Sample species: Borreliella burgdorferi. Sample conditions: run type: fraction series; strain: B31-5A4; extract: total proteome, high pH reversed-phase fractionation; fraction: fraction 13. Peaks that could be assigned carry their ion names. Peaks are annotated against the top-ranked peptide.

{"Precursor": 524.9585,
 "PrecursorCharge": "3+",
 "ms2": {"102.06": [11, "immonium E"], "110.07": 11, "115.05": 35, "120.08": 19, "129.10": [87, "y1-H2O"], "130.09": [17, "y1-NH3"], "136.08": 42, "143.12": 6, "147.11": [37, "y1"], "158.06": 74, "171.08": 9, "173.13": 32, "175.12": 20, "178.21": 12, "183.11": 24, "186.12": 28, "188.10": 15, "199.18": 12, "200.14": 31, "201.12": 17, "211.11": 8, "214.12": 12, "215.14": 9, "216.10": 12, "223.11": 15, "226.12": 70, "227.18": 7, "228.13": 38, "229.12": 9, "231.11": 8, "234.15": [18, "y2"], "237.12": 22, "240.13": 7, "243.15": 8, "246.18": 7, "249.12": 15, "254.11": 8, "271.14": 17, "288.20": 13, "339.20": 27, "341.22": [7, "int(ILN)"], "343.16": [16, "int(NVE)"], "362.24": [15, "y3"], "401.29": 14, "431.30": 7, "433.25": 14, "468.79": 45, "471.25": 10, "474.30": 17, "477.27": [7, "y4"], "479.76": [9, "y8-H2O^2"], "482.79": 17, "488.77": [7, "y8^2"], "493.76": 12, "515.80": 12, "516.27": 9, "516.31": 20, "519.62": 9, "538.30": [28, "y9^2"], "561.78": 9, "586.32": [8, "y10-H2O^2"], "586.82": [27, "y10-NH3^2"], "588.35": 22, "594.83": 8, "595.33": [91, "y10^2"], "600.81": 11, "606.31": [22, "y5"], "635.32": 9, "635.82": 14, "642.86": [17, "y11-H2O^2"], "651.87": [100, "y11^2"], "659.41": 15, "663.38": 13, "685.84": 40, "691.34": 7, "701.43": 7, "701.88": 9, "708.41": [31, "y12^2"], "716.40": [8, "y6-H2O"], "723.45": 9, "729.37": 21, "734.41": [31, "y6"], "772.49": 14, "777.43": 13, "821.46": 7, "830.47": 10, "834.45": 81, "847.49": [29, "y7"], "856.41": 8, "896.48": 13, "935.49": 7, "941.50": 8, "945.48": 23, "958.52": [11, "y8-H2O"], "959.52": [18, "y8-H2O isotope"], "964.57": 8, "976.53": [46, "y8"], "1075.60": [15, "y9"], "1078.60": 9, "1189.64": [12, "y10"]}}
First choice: (ac)-NILNVEIKEDKSK isolated at M+1 (confidence 0.60); alternatively (ac)-N(deam)ILNVEIKEDKSK (confidence 0.25)
The 1 Da shift has two readings: isotope or deamidation.
Measured neutral mass: 1571.854 Da (M+1 peak)